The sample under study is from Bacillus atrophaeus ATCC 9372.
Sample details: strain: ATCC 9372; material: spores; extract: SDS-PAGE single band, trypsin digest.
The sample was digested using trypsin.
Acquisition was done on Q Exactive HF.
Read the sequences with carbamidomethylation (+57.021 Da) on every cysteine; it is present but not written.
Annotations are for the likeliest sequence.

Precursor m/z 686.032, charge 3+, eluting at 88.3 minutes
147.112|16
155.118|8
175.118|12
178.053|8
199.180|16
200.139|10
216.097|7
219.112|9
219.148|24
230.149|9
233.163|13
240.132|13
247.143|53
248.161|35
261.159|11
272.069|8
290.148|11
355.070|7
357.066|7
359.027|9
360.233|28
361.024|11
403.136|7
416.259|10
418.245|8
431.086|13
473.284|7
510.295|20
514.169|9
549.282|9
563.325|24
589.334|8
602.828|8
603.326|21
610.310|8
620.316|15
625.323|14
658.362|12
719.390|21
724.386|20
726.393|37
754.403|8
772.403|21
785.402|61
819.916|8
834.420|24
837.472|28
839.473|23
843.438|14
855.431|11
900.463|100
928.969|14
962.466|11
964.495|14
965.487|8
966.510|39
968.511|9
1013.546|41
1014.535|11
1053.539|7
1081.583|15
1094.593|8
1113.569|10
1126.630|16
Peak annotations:
- y1, 147.112
- y2, 248.161
- y4, 510.295
- y5, 625.323
- y6, 724.386
- y7, 837.472
- y8, 966.510
- y9, 1094.593
- y13^2, 754.403
- y14^2, 819.916
- y16^2, 928.969
- y17^2, 964.495
- b2, 200.139
- b4, 418.245
- b5, 549.282
- b6, 620.316
- b7, 719.390
- b8, 834.420
- b9, 962.466
- b11^2, 610.310
- b15^2, 855.431
- y2-18, 230.149
- y10-18^2, 602.828
- y10-17^2, 603.326
- int(AFA), 290.148
First choice: KAFAMAVDQKEIVDYVTK
Assignment confidence: 99%
Formula: C93H150N22O28S; Matched intensity: 36%; Protein match: Dipeptide ABC transporter (Dipeptide-binding lipoprotein) (BATR1942_04165, A0ABM5LVM4); Species: Bacillus atrophaeus; Precursor neutral mass: 2055.074 Da; Order taken from the database: F3-A4
Probable co-eluting peptide: VFLIGANGQIGQR, charge 2, m/z 686.89; its peaks: y1 175.118, b2 247.143, y4 473.284, y6 658.362, y7 772.403, y8 843.438, y9 900.463, y10 1013.546, y11 1126.630